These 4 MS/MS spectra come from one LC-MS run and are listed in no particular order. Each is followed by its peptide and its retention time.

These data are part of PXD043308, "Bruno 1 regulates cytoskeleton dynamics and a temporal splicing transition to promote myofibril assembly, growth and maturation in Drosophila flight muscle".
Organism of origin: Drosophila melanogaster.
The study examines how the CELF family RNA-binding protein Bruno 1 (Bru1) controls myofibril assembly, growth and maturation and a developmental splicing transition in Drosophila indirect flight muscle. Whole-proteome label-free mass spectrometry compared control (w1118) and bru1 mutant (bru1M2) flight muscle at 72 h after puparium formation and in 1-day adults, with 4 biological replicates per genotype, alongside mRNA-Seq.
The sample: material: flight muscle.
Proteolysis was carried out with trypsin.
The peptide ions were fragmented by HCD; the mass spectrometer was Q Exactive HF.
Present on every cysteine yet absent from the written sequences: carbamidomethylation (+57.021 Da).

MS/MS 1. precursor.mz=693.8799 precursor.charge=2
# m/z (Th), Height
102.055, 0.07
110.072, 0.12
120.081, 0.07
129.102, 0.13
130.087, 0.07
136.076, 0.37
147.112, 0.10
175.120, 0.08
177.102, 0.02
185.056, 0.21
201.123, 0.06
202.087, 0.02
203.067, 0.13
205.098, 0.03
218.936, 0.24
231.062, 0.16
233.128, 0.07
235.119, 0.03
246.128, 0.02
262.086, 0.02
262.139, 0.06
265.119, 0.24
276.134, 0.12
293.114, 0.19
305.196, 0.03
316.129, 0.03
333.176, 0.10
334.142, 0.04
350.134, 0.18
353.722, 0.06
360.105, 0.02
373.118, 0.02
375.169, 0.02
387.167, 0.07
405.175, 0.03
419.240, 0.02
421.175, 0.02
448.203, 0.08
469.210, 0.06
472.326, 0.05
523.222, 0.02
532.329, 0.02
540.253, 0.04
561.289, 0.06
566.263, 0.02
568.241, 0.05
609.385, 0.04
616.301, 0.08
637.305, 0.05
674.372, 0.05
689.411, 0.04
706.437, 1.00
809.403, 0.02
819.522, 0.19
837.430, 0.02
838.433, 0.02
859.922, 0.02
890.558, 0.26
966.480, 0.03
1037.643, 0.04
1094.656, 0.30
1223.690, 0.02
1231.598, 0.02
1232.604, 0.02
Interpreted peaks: 175.12: y1+ +R, 472.33: y4+ +AIL, 609.39: y5+ +H, 706.44: y6+ +P, 353.72: y6++, 819.52: y7+ +L, 890.56: y8+ +A, 1094.66: y10+ +GF, 1223.69: y11+ +E, 293.11: b2+ +YE, 350.13: b3+ +G, 568.24: b5+ +FA, 689.41: y6-NH3+, 265.12: a2+, 177.10: internal-GF-CO, 205.10: internal-GF, 235.12: internal-PH, 276.13: internal-GFA, 316.13: internal-EGF-H2O, 334.14: internal-EGF, 405.18: internal-EGFA, 419.24: internal-ALPH, 532.33: internal-PHAIL, 102.06: Imm-E, 110.07: Imm-H, 120.08: Imm-F, 136.08: Imm-Y
Possible identities:
1) YEGFALPHAILR (secure, 99%)
RT (min): 57.5

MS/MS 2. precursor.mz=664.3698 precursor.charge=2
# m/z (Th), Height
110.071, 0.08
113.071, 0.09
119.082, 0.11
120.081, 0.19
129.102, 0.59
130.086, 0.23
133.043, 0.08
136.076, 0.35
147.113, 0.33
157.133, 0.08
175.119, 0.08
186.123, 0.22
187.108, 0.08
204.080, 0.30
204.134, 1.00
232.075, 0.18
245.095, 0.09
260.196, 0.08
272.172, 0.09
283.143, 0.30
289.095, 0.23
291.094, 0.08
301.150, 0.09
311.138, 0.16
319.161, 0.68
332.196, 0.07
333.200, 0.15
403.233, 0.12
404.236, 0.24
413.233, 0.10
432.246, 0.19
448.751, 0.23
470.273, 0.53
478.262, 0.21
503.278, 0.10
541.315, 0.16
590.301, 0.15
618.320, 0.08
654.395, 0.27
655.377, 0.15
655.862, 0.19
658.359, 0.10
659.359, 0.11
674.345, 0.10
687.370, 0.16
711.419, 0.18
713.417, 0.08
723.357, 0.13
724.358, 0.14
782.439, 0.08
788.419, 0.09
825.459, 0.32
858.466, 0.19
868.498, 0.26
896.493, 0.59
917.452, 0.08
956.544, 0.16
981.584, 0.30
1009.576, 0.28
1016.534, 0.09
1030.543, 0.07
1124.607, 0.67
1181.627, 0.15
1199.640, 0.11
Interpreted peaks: 147.11: y1+ +K, 204.13: y2+ +G, 319.16: y3+ +D, 432.25: y4+ +I, 503.28: y5+ +A, 674.35: y7+ +GN, 858.47: y9+ +AL, 470.27: b4+, 541.32: b5+ +A, 654.40: b6+ +L, 711.42: b7+ +G, 825.46: b8+ +N, 413.23: b8++, 896.49: b9+ +A, 448.75: b9++, 1009.58: b10+ +I, 1124.61: b11+ +D, 1181.63: b12+ +G, 129.10: y1-H2O+, 130.09: y1-NH3+, 186.12: y2-H2O+, 187.11: y2-NH3+, 301.15: y3-H2O+, 868.50: a9+, 981.58: a10+, 655.86: parent-NH3++
Possible identities:
1) RVVDALGNAIDGK (secure, 99%)
RT (min): 44.6

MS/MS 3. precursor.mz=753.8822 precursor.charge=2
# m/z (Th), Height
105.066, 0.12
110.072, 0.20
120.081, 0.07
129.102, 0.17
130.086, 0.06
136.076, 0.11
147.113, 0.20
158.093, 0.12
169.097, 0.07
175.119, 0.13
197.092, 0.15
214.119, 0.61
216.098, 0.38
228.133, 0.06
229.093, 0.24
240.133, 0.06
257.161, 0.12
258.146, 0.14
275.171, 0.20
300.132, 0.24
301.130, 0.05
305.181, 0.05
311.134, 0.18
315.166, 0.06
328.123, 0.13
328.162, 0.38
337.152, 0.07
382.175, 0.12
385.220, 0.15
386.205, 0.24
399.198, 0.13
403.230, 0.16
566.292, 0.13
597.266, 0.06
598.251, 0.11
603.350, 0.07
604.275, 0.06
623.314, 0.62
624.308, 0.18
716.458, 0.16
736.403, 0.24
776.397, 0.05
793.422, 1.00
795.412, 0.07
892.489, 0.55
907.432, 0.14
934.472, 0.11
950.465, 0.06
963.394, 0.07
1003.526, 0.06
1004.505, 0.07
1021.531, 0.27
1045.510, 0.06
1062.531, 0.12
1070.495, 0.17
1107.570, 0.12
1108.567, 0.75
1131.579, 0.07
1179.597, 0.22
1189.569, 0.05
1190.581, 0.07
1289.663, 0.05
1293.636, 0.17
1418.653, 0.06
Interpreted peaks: 147.11: y1+ +K, 275.17: y2+ +Q, 403.23: y3+ +Q, 566.29: y4+ +Y, 623.31: y5+ +G, 736.40: y6+ +L, 793.42: y7+ +G, 892.49: y8+ +V, 1021.53: y9+ +Q(deam), 1108.57: y10+ +S, 1179.60: y11+ +A, 1293.64: y12+ +N, 214.12: b2+ +VN, 328.16: b3+ +N, 399.20: b4+ +A, 129.10: y1-H2O+, 130.09: y1-NH3+, 257.16: y2-H2O+, 258.15: y2-NH3+, 385.22: y3-H2O+, 386.21: y3-NH3+, 776.40: y7-NH3+, 1004.51: y9-NH3+, 197.09: b2-NH3+, 311.13: b3-NH3+, 382.18: b4-NH3+, 597.27: b6-H2O+, 598.25: b6-NH3+, 228.13: internal-GLG, 229.09: internal-NN, 300.13: internal-NNA, 136.08: Imm-Y
Possible identities:
1) VNNASQ(deam)VGLGYQQK (secure, 99%)
RT (min): 39.5

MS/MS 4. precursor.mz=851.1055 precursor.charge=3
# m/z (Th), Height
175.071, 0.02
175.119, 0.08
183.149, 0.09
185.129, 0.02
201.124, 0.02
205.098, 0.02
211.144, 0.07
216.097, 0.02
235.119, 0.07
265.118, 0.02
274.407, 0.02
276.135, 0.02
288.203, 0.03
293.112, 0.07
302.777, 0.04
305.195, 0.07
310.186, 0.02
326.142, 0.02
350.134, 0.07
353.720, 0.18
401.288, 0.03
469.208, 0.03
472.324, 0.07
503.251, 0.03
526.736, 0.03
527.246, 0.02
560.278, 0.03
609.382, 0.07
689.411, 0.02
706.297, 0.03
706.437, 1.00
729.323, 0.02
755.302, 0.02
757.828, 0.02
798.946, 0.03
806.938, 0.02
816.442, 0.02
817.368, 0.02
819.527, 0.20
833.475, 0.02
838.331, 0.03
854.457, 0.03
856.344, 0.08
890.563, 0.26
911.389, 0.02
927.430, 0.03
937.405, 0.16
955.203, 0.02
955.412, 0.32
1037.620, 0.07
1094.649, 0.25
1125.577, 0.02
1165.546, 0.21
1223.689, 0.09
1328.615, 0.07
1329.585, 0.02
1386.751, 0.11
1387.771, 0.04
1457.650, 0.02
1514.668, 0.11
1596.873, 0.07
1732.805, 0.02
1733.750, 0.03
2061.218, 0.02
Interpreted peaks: 175.12: y1+ +R, 288.20: y2+ +L, 401.29: y3+ +I, 472.32: y4+ +A, 609.38: y5+ +H, 305.20: y5++, 706.44: y6+ +P, 353.72: y6++, 819.53: y7+ +L, 890.56: y8+ +A, 1037.62: y9+ +F, 1094.65: y10+ +G, 1223.69: y11+ +E, 1386.75: y12+ +Y, 1596.87: y14+ +PI, 798.95: y14++, 755.30: b8+, 856.34: b9+ +T, 955.41: b10+ +V, 526.74: b11++ +P, 1165.55: b12+ +I, 1328.62: b13+ +Y, 1457.65: b14+ +E, 729.32: b14++, 1514.67: b15+ +G, 1732.81: b17+ +FA, 689.41: y6-NH3+, 838.33: b9-H2O+, 937.41: b10-H2O+, 469.21: b10-H2O++, 175.07: a2+, 183.15: internal-PI-CO, 185.13: internal-AL, 201.12: internal-TV, 205.10: internal-GF, 211.14: internal-PI, 235.12: internal-PH, 265.12: internal-YE-CO, 276.14: internal-GFA, 293.11: internal-YE, 350.13: internal-YEG, 503.25: internal-PIYE
Possible identities:
1) DSGDGVSHTVPIYEGFALPHAILR (secure, 99%)
RT (min): 66.8